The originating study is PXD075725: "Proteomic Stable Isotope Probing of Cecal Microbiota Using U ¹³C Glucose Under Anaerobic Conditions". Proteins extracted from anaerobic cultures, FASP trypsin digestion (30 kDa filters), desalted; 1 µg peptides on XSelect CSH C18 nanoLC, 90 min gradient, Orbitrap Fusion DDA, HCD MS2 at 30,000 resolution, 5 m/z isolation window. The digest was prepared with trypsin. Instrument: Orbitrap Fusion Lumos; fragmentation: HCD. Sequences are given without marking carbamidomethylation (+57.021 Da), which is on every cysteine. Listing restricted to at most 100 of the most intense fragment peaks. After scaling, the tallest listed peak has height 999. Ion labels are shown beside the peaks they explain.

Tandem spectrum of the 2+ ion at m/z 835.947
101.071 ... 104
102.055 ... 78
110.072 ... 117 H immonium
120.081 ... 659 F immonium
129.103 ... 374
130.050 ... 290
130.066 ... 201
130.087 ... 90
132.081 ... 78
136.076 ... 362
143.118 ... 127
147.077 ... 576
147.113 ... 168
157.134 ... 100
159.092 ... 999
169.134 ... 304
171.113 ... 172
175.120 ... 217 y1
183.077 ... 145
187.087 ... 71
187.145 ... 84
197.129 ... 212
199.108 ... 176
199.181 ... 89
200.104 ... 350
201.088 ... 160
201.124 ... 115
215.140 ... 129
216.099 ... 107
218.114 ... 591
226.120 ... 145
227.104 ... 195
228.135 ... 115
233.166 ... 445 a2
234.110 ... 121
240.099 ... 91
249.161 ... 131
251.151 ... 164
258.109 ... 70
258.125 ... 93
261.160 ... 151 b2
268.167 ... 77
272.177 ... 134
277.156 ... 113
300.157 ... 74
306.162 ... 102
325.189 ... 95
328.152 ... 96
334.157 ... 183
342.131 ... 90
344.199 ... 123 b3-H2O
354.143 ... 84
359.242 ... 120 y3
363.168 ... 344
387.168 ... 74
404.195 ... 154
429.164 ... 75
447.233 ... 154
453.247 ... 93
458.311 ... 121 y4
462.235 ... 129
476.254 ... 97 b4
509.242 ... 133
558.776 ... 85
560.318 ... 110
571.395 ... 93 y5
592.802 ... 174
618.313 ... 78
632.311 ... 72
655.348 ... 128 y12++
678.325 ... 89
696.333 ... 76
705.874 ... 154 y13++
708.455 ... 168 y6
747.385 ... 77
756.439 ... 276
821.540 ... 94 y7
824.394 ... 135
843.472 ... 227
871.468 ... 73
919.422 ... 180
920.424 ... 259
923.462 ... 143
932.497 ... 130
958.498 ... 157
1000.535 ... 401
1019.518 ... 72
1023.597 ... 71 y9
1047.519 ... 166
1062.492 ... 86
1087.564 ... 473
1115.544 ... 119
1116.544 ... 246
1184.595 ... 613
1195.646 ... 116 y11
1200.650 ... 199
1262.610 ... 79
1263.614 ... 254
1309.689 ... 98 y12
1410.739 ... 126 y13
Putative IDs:
- FITNGDSDIHLVLAR, confident, 99%
Mods: none
Calculated mass: 1669.8788 Da
Intensity explained: 17%
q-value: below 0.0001
Residues the ladder does not order: F1-I2, G5-D6, S7-D8, L13-A14